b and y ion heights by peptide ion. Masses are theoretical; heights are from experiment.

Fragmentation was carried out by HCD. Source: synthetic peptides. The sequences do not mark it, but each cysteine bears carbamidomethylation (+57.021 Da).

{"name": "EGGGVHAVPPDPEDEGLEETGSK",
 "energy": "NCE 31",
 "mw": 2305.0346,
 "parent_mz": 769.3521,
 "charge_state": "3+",
 "peakList": [[147.113,3420,"y(1)"],[234.145,2021,"y(2)"],[244.093,651,"b(3)"],[291.166,6157,"y(3)"],[354.177,1157,"b(8)^2"],[392.214,1560,"y(4)"],[402.704,259,"b(9)^2"],[521.257,343,"y(5)"],[537.242,1768,"b(6)"],[557.270,1498,"b(12)^2"],[608.279,4949,"b(7)"],[621.791,481,"b(13)^2"],[645.788,3760,"y(12)^2"],[679.305,479,"b(14)^2"],[703.302,101,"y(13)^2"],[707.347,10000,"b(8)"],[751.828,517,"y(14)^2"],[772.337,421,"b(16)^2"],[800.355,5083,"y(15)^2"],[820.405,2522,"y(8)"],[901.453,652,"b(10)"],[949.447,1801,"y(9)"],[1003.471,278,"y(19)^2"],[1016.480,3069,"b(11)"],[1031.982,99,"y(20)^2"],[1064.474,2021,"y(10)"],[1113.532,66,"b(12)"],[1193.517,613,"y(11)"],[1290.570,1395,"y(12)"],[1357.602,194,"b(14)"],[1405.597,378,"y(13)"],[1502.649,133,"y(14)"]]}

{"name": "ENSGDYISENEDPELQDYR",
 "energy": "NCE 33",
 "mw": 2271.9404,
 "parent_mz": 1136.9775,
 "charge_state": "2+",
 "peakList": [[175.119,544,"y(1)"],[244.093,518,"b(2)"],[338.182,5210,"y(2)"],[453.209,705,"y(3)"],[503.173,331,"b(5)"],[581.268,797,"y(4)"],[666.237,368,"b(6)"],[694.352,1163,"y(5)"],[920.447,10000,"y(7)"],[1035.474,1151,"y(8)"],[1164.517,421,"y(9)"],[1278.560,1247,"y(10)"],[1407.602,470,"y(11)"],[1494.634,2549,"y(12)"],[1607.718,750,"y(13)"]]}

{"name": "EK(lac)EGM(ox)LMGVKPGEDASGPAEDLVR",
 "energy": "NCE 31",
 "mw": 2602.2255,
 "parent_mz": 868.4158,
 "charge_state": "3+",
 "peakList": [[175.119,10000,"y(1)"],[330.166,6978,"b(2)"],[387.271,1016,"y(3)"],[400.219,3188,"y(7)^2"],[428.730,1587,"y(8)^2"],[454.199,332,"b(7)^2"],[459.209,2035,"b(3)"],[472.246,3982,"y(9)^2"],[502.298,1125,"y(4)"],[516.230,1199,"b(4)"],[565.278,2325,"y(11)^2"],[644.817,644,"b(11)^2"],[658.310,1803,"y(13)^2"],[702.378,3298,"y(6)"],[706.836,7310,"y(14)^2"],[737.849,641,"b(13)^2"],[770.884,9146,"y(15)^2"],[776.349,432,"b(6)"],[820.418,2756,"y(16)^2"],[848.929,3489,"y(17)^2"],[856.452,4956,"y(8)"],[874.398,336,"b(16)^2"],[902.908,680,"b(17)^2"],[907.390,828,"b(7)"],[914.449,5918,"y(18)^2"],[943.484,3818,"y(9)"],[970.991,2925,"y(19)^2"],[1014.521,2864,"y(10)"],[1044.509,382,"y(20)^2"],[1073.019,3320,"y(21)^2"],[1129.548,2568,"y(11)"],[1137.541,5640,"y(22)^2"],[1191.575,272,"b(10)"],[1237.599,883,"y(23)^2"],[1315.612,482,"y(13)"],[1412.665,8027,"y(14)"],[1639.829,181,"y(16)"],[1940.975,109,"y(19)"]]}

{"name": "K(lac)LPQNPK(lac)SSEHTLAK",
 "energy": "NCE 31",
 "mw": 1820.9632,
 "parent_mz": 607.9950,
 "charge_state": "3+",
 "peakList": [[147.113,5073,"y(1)"],[218.150,1677,"y(2)"],[314.207,3347,"b(2)"],[331.234,775,"y(3)"],[432.282,961,"y(4)"],[539.319,508,"b(4)"],[569.341,687,"y(5)"],[642.333,1863,"y(11)^2"],[706.362,427,"y(12)^2"],[746.376,4561,"b(12)^2"],[754.889,10000,"y(13)^2"],[785.415,1570,"y(7)"],[872.447,1604,"y(8)"],[1072.563,233,"y(9)"],[1169.616,3696,"y(10)"],[1283.659,2247,"y(11)"],[1491.744,509,"b(12)"]]}

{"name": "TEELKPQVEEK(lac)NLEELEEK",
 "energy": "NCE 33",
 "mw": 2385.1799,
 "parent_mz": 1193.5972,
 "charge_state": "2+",
 "peakList": [[231.098,7095,"b(2)"],[276.155,747,"y(2)"],[360.140,10000,"b(3)"],[473.224,2284,"b(4)"],[518.282,1273,"y(4)"],[647.325,1090,"y(5)"],[889.451,877,"y(7)"],[957.489,1614,"y(15)^2"],[1003.494,1046,"y(8)"],[1203.610,781,"y(9)"],[1332.653,703,"y(10)"],[1461.696,1031,"y(11)"],[1785.875,6880,"y(14)"]]}

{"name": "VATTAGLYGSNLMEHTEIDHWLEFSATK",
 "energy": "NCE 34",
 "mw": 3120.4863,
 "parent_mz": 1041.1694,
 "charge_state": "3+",
 "peakList": [[147.113,2979,"y(1)"],[171.113,10000,"b(2)"],[248.160,5259,"y(2)"],[272.160,3772,"b(3)"],[277.153,1002,"y(5)^2"],[319.198,3159,"y(3)"],[406.230,7939,"y(4)"],[553.298,6724,"y(5)"],[682.341,5068,"y(6)"],[777.414,1866,"b(8)"],[795.425,5103,"y(7)"],[857.415,1566,"y(14)^2"],[981.504,4648,"y(8)"],[987.457,2324,"y(16)^2"],[1118.563,7202,"y(9)"],[1144.536,1348,"y(19)^2"],[1164.042,2388,"b(21)^2"],[1173.047,2864,"y(20)^2"],[1233.590,3787,"y(10)"],[1254.579,2303,"y(21)^2"],[1475.717,1143,"y(12)"],[1576.764,2981,"y(13)"],[1713.823,2913,"y(14)"],[1842.866,1719,"y(15)"]]}

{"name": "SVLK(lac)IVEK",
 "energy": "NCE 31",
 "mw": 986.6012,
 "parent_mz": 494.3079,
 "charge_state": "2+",
 "peakList": [[147.113,1766,"y(1)"],[187.108,6045,"b(2)"],[276.155,1198,"y(2)"],[300.192,553,"b(3)"],[344.716,224,"y(5)^2"],[375.224,1797,"y(3)"],[401.258,2568,"y(6)^2"],[421.255,13,"b(7)^2"],[450.792,110,"y(7)^2"],[488.308,3237,"y(4)"],[500.308,468,"b(4)"],[613.392,103,"b(5)"],[688.424,4351,"y(5)"],[801.508,10000,"y(6)"],[900.576,144,"y(7)"]]}

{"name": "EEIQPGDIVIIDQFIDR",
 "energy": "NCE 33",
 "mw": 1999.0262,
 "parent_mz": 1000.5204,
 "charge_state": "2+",
 "peakList": [[175.119,3379,"y(1)"],[259.092,5117,"b(2)"],[372.177,837,"b(3)"],[403.230,577,"y(3)"],[550.298,437,"y(4)"],[678.357,2561,"y(5)"],[750.906,633,"y(13)^2"],[793.384,1937,"y(6)"],[906.468,2408,"y(7)"],[1019.552,3584,"y(8)"],[1118.620,2847,"y(9)"],[1231.704,1405,"y(10)"],[1346.731,704,"y(11)"],[1403.753,1053,"y(12)"],[1500.806,10000,"y(13)"]]}

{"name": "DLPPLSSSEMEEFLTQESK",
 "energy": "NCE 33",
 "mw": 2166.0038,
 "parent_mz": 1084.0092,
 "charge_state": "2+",
 "peakList": [[147.113,2020,"y(1)"],[229.118,1801,"b(2)"],[234.145,1646,"y(2)"],[491.246,1152,"y(4)"],[592.294,3201,"y(5)"],[705.378,1285,"y(6)"],[852.446,1326,"y(7)"],[921.427,1251,"y(16)^2"],[969.954,10000,"y(17)^2"],[1110.531,1242,"y(9)"],[1631.710,1724,"y(14)"]]}

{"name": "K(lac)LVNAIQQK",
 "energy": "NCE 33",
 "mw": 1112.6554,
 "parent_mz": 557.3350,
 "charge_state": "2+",
 "peakList": [[147.113,2556,"y(1)"],[275.171,1892,"y(2)"],[314.207,5137,"b(2)"],[403.230,1958,"y(3)"],[413.276,2472,"b(3)"],[484.282,239,"b(8)^2"],[516.314,1949,"y(4)"],[587.351,2303,"y(5)"],[598.356,1610,"b(5)"],[701.394,5830,"y(6)"],[800.462,10000,"y(7)"],[913.547,2793,"y(8)"]]}

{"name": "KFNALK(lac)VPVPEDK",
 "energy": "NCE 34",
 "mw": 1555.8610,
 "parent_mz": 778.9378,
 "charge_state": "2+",
 "peakList": [[147.113,1338,"y(1)"],[262.140,2717,"y(2)"],[276.171,446,"b(2)"],[387.729,207,"b(6)^2"],[391.182,329,"y(3)"],[461.251,491,"b(4)"],[488.235,10000,"y(4)"],[574.335,553,"b(5)"],[587.304,187,"y(5)"],[684.356,3667,"y(6)"],[774.451,1168,"b(6)"],[783.425,1019,"y(7)"],[873.519,2825,"b(7)"],[970.572,755,"b(8)"],[983.541,967,"y(8)"],[1069.641,1808,"b(9)"],[1096.625,507,"y(9)"],[1167.662,409,"y(10)"],[1281.705,813,"y(11)"],[1428.773,387,"y(12)"]]}

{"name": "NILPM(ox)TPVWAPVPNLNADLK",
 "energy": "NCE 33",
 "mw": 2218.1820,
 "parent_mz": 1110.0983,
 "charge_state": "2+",
 "peakList": [[147.113,2158,"y(1)"],[228.134,5815,"b(2)"],[260.197,3149,"y(2)"],[341.218,1976,"b(3)"],[375.224,549,"y(3)"],[446.261,439,"y(4)"],[560.304,1161,"y(5)"],[576.325,259,"y(11)^2"],[673.388,779,"y(6)"],[884.484,10000,"y(8)"],[983.552,316,"y(9)"],[1080.605,7358,"y(10)"],[1151.642,3413,"y(11)"],[1337.721,1813,"y(12)"],[1533.842,1556,"y(14)"]]}

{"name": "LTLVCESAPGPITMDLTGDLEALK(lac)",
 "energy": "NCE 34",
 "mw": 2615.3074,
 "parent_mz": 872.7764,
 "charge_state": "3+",
 "peakList": [[110.071,1426,"y(1)^2"],[215.139,5825,"b(2)"],[219.134,820,"y(1)"],[328.223,1752,"b(3)"],[427.292,1899,"b(4)"],[532.298,1543,"y(4)"],[645.382,3154,"y(5)"],[760.409,1392,"y(6)"],[817.430,9912,"y(7)"],[871.948,1731,"y(16)^2"],[918.478,10000,"y(8)"],[1031.562,2448,"y(9)"],[1146.589,7915,"y(10)"],[1277.629,3254,"y(11)"],[1378.677,2625,"y(12)"]]}

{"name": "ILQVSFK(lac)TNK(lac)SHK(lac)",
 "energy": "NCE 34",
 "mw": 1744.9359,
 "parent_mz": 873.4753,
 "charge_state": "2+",
 "peakList": [[110.071,988,"H immonium"],[219.134,953,"y(1)"],[227.175,4082,"b(2)"],[355.234,8154,"b(3)"],[356.193,5913,"y(2)"],[443.225,3982,"y(3)"],[454.302,574,"b(4)"],[603.312,470,"y(8)^2"],[643.341,2700,"y(4)"],[757.384,2081,"y(5)"],[858.432,7095,"y(6)"],[1058.548,4912,"y(7)"],[1205.616,3899,"y(8)"],[1292.648,10000,"y(9)"],[1391.717,4500,"y(10)"],[1519.775,706,"y(11)"]]}